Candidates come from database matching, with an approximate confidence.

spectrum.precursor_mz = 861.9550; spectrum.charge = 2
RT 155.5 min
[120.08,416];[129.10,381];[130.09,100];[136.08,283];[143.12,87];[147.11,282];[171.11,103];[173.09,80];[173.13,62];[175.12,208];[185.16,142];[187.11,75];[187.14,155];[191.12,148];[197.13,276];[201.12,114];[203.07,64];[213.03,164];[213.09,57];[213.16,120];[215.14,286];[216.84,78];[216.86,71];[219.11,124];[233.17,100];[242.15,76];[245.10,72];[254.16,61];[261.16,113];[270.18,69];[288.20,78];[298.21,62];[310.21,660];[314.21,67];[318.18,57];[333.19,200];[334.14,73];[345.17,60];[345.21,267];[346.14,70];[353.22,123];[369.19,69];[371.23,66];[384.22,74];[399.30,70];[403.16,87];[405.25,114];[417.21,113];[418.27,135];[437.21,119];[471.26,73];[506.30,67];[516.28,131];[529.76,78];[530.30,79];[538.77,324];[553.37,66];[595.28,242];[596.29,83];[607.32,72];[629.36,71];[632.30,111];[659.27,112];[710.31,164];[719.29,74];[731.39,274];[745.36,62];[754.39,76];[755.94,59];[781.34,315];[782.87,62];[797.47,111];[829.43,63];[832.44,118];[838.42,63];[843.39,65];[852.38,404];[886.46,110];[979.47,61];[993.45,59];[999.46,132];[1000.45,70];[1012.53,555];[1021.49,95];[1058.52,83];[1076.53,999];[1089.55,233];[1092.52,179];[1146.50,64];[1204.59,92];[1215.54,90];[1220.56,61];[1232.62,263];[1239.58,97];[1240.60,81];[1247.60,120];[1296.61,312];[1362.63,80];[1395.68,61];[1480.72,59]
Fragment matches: 147.11 = y1+ | 418.27 = y4+ | 731.39 = y7+ | 832.44 = y8+ | 979.47 = y9+ | 1076.53 = y10+ | 538.77 = y10++ | 1239.58 = y11+ | 1296.61 = y12+ | 1395.68 = y13+ | 215.14 = b2+ | 1089.55 = b10+ | 129.10 = y1-H2O+ | 130.09 = y1-NH3+ | 1012.53 = y10-CH4SO+ | 1058.52 = y10-H2O+ | 529.76 = y10-H2O++ | 1232.62 = y12-CH4SO+ | 197.13 = b2-H2O+ | 310.21 = b3-H2O+ | 629.36 = b6-H2O+ | 187.14 = a2+ | 270.18 = int. LVG | 314.21 = int. TLV | 346.14 = int. PM[+15.9949]T | 371.23 = int. TLVG | 417.21 = int. VGYP | 659.27 = int. PM[+15.9949]TPTD | 136.08 = imm. Y
Peptide candidates:
#1 ITLVGYPM[+15.9949]TPTDASIK [firm]
Modified residues: oxidation on M8; Bond coverage: 11 of 15; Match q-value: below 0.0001; Protein: Aggrecan core protein isoform X1 (acana, A0AC58G0T4); Residues: 106-121; Species: Danio rerio; Measured neutral mass: 1721.895 Da

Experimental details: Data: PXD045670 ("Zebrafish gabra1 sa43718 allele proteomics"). The specimen is from Danio rerio. The peptides result from digestion with trypsin. Run on Q Exactive.